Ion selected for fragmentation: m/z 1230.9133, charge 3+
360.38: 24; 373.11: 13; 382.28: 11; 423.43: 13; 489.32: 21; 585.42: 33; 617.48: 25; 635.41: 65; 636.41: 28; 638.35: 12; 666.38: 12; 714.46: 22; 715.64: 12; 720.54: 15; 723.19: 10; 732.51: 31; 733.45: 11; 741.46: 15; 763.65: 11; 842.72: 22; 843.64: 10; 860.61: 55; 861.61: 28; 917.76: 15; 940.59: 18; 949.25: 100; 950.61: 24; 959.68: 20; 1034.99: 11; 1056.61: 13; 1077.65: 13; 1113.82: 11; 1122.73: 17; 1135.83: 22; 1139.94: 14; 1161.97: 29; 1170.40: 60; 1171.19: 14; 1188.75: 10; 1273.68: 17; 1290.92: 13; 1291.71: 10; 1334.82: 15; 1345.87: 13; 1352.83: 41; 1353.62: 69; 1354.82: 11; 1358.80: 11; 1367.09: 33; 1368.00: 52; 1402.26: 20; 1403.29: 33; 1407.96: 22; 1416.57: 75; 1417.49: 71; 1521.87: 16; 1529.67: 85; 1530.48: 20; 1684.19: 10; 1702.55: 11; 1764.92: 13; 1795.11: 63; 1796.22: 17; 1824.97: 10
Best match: C[+57.0215]C[+57.0215]TESLVNR[+14.0157]RPC[+57.0215]FSDLTLDETYVPKPFDEK (10%); or C[+57.0215]C[+57.0215]TESLVNRR[+14.0157]PC[+57.0215]FSDLTLDETYVPKPFDEK (10%); or C[+57.0215]C[+57.0215]TESLVNRRPC[+57.0215]FSD[+14.0157]LTLDETYVPKPFDEK (10%); or anything else (70%)
The fragments leave the site open.
Annotation, taking the likeliest candidate:
360.38: 24 = ?; 373.11: 13 = ?; 382.28: 11 = y6++; 423.43: 13 = ?; 489.32: 21 = ?; 585.42: 33 = ?; 617.48: 25 = y5-H2O+; 635.41: 65 = y5+; 636.41: 28 = y5+ isotope; 638.35: 12 = b5+; 666.38: 12 = ?; 714.46: 22 = ?; 715.64: 12 = ?; 720.54: 15 = ?; 723.19: 10 = ?; 732.51: 31 = ?; 733.45: 11 = ?; 741.46: 15 = ?; 763.65: 11 = y6+; 842.72: 22 = ?; 843.64: 10 = ?; 860.61: 55 = y7+; 861.61: 28 = y7+ isotope; 917.76: 15 = ?; 940.59: 18 = ?; 949.25: 100 = b15++; 950.61: 24 = ?; 959.68: 20 = y8+; 1034.99: 11 = ?; 1056.61: 13 = ?; 1077.65: 13 = ?; 1113.82: 11 = ?; 1122.73: 17 = y9+; 1135.83: 22 = ?; 1139.94: 14 = ?; 1161.97: 29 = ?; 1170.40: 60 = b19++; 1171.19: 14 = ?; 1188.75: 10 = ?; 1273.68: 17 = b10-NH3+; 1290.92: 13 = b10+; 1291.71: 10 = ?; 1334.82: 15 = y11-H2O+; 1345.87: 13 = ?; 1352.83: 41 = y11+; 1353.62: 69 = ?; 1354.82: 11 = ?; 1358.80: 11 = ?; 1367.09: 33 = b22++; 1368.00: 52 = ?; 1402.26: 20 = ?; 1403.29: 33 = ?; 1407.96: 22 = ?; 1416.57: 75 = b23++; 1417.49: 71 = ?; 1521.87: 16 = ?; 1529.67: 85 = b12-H2O+; 1530.48: 20 = b12-H2O+ isotope; 1684.19: 10 = ?; 1702.55: 11 = ?; 1764.92: 13 = b14-NH3+; 1795.11: 63 = y15+; 1796.22: 17 = y15+ isotope; 1824.97: 10 = ?

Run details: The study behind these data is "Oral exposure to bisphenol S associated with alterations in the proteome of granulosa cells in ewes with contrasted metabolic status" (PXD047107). Source species: Ovis aries. Conditions of this sample: strain: Ile-de-France; material: granulosa cells from preovulatory follicles; fraction: gel band 2. The protein sample was treated with trypsin for digestion. Spectrometer: LTQ Orbitrap Velos. Fragment masses are of low resolution, good to about 0.5 m/z.